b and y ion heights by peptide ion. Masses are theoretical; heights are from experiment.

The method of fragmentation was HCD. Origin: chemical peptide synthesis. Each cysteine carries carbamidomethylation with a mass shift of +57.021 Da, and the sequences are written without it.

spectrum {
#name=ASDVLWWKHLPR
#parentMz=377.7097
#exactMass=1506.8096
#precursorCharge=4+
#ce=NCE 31
# ProductMz | I(rel) | label
159.076 | 11 | b2
175.119 | 23 | y1
193.132 | 2 | y3²⁺
261.661 | 14 | y4²⁺
272.172 | 68 | y2
274.103 | 11 | b3
325.708 | 6 | y5²⁺
373.172 | 16 | b4
379.222 | 2 | y8³⁺
385.256 | 34 | y3
418.748 | 29 | y6²⁺
486.256 | 2 | b5
511.788 | 57 | y7²⁺
522.315 | 100 | y4
568.330 | 53 | y8²⁺
617.864 | 12 | y9²⁺
650.410 | 66 | y5
675.378 | 6 | y10²⁺
836.489 | 59 | y6
1022.568 | 12 | y7
1135.652 | 2 | y8
}

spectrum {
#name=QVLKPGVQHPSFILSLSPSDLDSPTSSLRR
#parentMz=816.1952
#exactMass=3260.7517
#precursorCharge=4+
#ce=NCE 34
# ProductMz | I(rel) | label
175.119 | 19 | y1
228.134 | 47 | b2
309.688 | 1 | y5²⁺
331.220 | 1 | y2
341.218 | 20 | b3
408.738 | 6 | y7²⁺
452.254 | 100 | y8²⁺
469.313 | 2 | b4
477.579 | 3 | y13³⁺
494.290 | 5 | b9²⁺
509.767 | 3 | y9²⁺
531.336 | 2 | y4
542.817 | 1 | b10²⁺
566.309 | 46 | y10²⁺
586.333 | 3 | b11²⁺
618.368 | 1 | y5
623.388 | 2 | b6
623.823 | 3 | y11²⁺
659.867 | 3 | b12²⁺
667.339 | 4 | y12²⁺
715.865 | 35 | y13²⁺
722.456 | 2 | b7
759.069 | 5 | y21³⁺
759.381 | 37 | y14²⁺
772.951 | 2 | b14²⁺
804.755 | 5 | y22³⁺
815.923 | 24 | y15²⁺
850.515 | 4 | b8
859.439 | 52 | y16²⁺
880.464 | 2 | y24³⁺
899.472 | 5 | y25³⁺
903.501 | 27 | y8
915.981 | 48 | y17²⁺
931.823 | 57 | y26³⁺
972.523 | 20 | y18²⁺
974.521 | 11 | y27³⁺
987.573 | 7 | b9
1012.216 | 5 | y28³⁺
1018.528 | 2 | y9
1046.058 | 14 | y19²⁺
1089.574 | 17 | y20²⁺
1131.612 | 9 | y10
1138.100 | 71 | y21²⁺
1206.630 | 11 | y22²⁺
1270.659 | 3 | y23²⁺
1348.704 | 2 | y25²⁺
1397.230 | 2 | y26²⁺
1430.723 | 2 | y13
1517.755 | 1 | y14
}

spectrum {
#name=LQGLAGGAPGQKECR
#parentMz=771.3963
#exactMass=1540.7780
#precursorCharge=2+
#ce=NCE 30
# ProductMz | I(rel) | label
175.119 | 3 | y1
242.150 | 35 | b2
299.171 | 50 | b3
335.150 | 13 | y2
412.255 | 16 | b4
464.192 | 8 | y3
565.772 | 14 | y11²⁺
650.825 | 40 | y13²⁺
668.373 | 6 | b8
714.854 | 17 | y14²⁺
874.420 | 100 | y7
945.457 | 15 | y8
1002.479 | 24 | y9
1059.500 | 74 | y10
1130.537 | 80 | y11
1243.621 | 5 | y12
1300.643 | 43 | y13
}

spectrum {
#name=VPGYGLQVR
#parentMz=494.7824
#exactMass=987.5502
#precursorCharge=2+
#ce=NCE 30
# ProductMz | I(rel) | label
175.119 | 3 | y1
197.128 | 4 | b2
254.150 | 2 | b3
274.187 | 1 | y2
368.211 | 1 | y6²⁺
402.246 | 3 | y3
417.213 | 1 | b4
445.248 | 100 | y8²⁺
515.330 | 3 | y4
572.352 | 18 | y5
715.377 | 1 | b7
735.415 | 14 | y6
792.436 | 42 | y7
814.446 | 1 | b8
889.489 | 12 | y8
}

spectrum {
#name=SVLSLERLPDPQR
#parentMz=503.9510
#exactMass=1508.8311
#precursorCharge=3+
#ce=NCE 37
# ProductMz | I(rel) | label
175.119 | 15 | y1
187.108 | 16 | b2
300.192 | 1 | b3
303.178 | 1 | y2
306.659 | 1 | y5²⁺
387.224 | 1 | b4
400.230 | 100 | y3
441.251 | 3 | y7²⁺
505.773 | 3 | y8²⁺
515.257 | 1 | y4
562.315 | 4 | y9²⁺
605.831 | 18 | y10²⁺
612.310 | 6 | y5
662.373 | 20 | y11²⁺
725.394 | 5 | y6
785.452 | 1 | b7
}

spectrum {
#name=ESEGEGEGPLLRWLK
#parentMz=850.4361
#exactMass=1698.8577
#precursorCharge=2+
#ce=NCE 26
# ProductMz | I(rel) | label
147.113 | 34 | y1
217.082 | 10 | b2
260.197 | 24 | y2
346.124 | 10 | b3
403.146 | 9 | b4
446.276 | 23 | y3
491.813 | 5 | y8²⁺
532.189 | 22 | b5
584.846 | 30 | y10²⁺
589.210 | 8 | b6
602.377 | 37 | y4
649.367 | 4 | y11²⁺
677.878 | 80 | y12²⁺
715.461 | 19 | y5
718.253 | 17 | b7
720.841 | 13 | b13²⁺
742.399 | 55 | y13²⁺
775.274 | 7 | b8
777.383 | 31 | b14²⁺
785.915 | 57 | y14²⁺
925.598 | 39 | y7
982.620 | 100 | y8
985.411 | 5 | b10
1098.495 | 8 | b11
1111.662 | 16 | y9
1168.684 | 72 | y10
1254.596 | 15 | b12
1297.726 | 4 | y11
1354.748 | 17 | y12
1440.675 | 12 | b13
1553.759 | 12 | b14
}

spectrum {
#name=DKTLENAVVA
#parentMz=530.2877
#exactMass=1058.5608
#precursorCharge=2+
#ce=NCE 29
# ProductMz | I(rel) | label
189.123 | 91 | y2
244.129 | 4 | b2
288.192 | 1 | y3
345.177 | 2 | b3
351.177 | 9 | b6²⁺
386.695 | 38 | b7²⁺
436.230 | 9 | b8²⁺
458.261 | 3 | b4
485.764 | 1 | b9²⁺
587.304 | 7 | b5
701.346 | 18 | b6
772.384 | 88 | b7
871.452 | 100 | b8
970.520 | 7 | b9
}

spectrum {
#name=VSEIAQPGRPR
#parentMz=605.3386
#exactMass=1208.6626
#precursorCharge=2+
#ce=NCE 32
# ProductMz | I(rel) | label
175.119 | 18 | y1
187.108 | 17 | b2
272.172 | 43 | y2
291.677 | 16 | y5²⁺
316.150 | 55 | b3
355.706 | 15 | y6²⁺
391.225 | 21 | y7²⁺
428.273 | 4 | y3
429.234 | 19 | b4
447.767 | 64 | y8²⁺
485.294 | 5 | y4
500.271 | 19 | b5
512.288 | 29 | y9²⁺
555.804 | 43 | y10²⁺
582.347 | 100 | y5
628.330 | 9 | b6
710.406 | 23 | y6
781.443 | 54 | y7
894.527 | 11 | y8
938.505 | 22 | b9
1023.569 | 7 | y9
1110.601 | 5 | y10
}

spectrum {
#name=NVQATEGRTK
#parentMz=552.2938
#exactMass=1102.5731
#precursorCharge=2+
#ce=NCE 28
# ProductMz | I(rel) | label
147.113 | 15 | y1
214.119 | 30 | b2
342.177 | 8 | b3
413.214 | 21 | b4
445.738 | 49 | y8²⁺
461.283 | 8 | y4
495.272 | 23 | y9²⁺
691.373 | 35 | y6
762.410 | 90 | y7
890.469 | 100 | y8
989.537 | 5 | y9
}

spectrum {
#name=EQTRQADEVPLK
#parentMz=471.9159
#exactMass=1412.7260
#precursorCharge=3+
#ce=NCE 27
# ProductMz | I(rel) | label
147.113 | 18 | y1
179.128 | 6 | y3²⁺
228.663 | 1 | y4²⁺
258.108 | 3 | b2
260.197 | 6 | y2
350.697 | 2 | y6²⁺
357.250 | 100 | y3
386.216 | 4 | y7²⁺
415.194 | 1 | b7²⁺
456.318 | 25 | y4
479.715 | 4 | b8²⁺
528.296 | 31 | y9²⁺
578.820 | 76 | y10²⁺
585.361 | 27 | y5
642.849 | 9 | y11²⁺
700.388 | 58 | y6
771.425 | 16 | y7
829.380 | 1 | b7
899.483 | 2 | y8
958.422 | 2 | b8
1057.491 | 1 | b9
}

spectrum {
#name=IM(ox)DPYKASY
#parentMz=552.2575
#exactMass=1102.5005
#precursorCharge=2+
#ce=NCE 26
# ProductMz | I(rel) | label
182.081 | 48 | y1
261.127 | 71 | b2
269.113 | 34 | y2
340.150 | 5 | y3
364.684 | 4 | y6²⁺
376.154 | 63 | b3
382.686 | 1 | b6²⁺
418.205 | 6 | b7²⁺
422.198 | 2 | y7²⁺
461.721 | 19 | b8²⁺
468.245 | 18 | y4
473.206 | 2 | b4
495.715 | 32 | y8²⁺
631.309 | 9 | y5
636.270 | 7 | b5
728.361 | 100 | y6
764.365 | 7 | b6
835.402 | 19 | b7
843.388 | 98 | y7
922.434 | 23 | b8
990.424 | 29 | y8
}

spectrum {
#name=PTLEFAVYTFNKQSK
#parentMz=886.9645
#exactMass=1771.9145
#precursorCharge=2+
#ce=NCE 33
# ProductMz | I(rel) | label
147.113 | 56 | y1
199.108 | 100 | b2
312.192 | 44 | b3
441.234 | 43 | b4
588.303 | 32 | b5
659.340 | 38 | b6
751.410 | 27 | y6
787.914 | 39 | y13²⁺
1015.521 | 50 | y8
1185.626 | 36 | y10
}

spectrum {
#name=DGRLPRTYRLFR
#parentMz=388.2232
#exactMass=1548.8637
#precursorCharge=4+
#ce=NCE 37
# ProductMz | I(rel) | label
173.056 | 2 | b2
175.119 | 100 | y1
296.190 | 4 | y4²⁺
322.187 | 21 | y2
329.157 | 18 | b3
337.866 | 1 | y7³⁺
348.201 | 5 | b6²⁺
370.217 | 17 | y8³⁺
372.540 | 5 | b9³⁺
377.722 | 13 | y5²⁺
398.725 | 2 | b7²⁺
407.912 | 16 | y9³⁺
428.245 | 20 | y6²⁺
435.271 | 14 | y3
442.241 | 6 | b4
480.257 | 4 | b8²⁺
539.294 | 8 | b5
554.822 | 2 | y8²⁺
558.307 | 1 | b9²⁺
}

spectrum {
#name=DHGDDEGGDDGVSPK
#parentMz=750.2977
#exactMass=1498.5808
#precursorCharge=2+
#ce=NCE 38
# ProductMz | I(rel) | label
147.113 | 35 | y1
244.166 | 62 | y2
253.093 | 100 | b2
310.115 | 13 | b3
331.198 | 41 | y3
425.142 | 8 | b4
487.287 | 14 | y5
540.168 | 14 | b5
602.314 | 9 | y6
669.211 | 9 | b6
960.427 | 12 | y10
1070.329 | 15 | b11
1247.502 | 15 | y13
}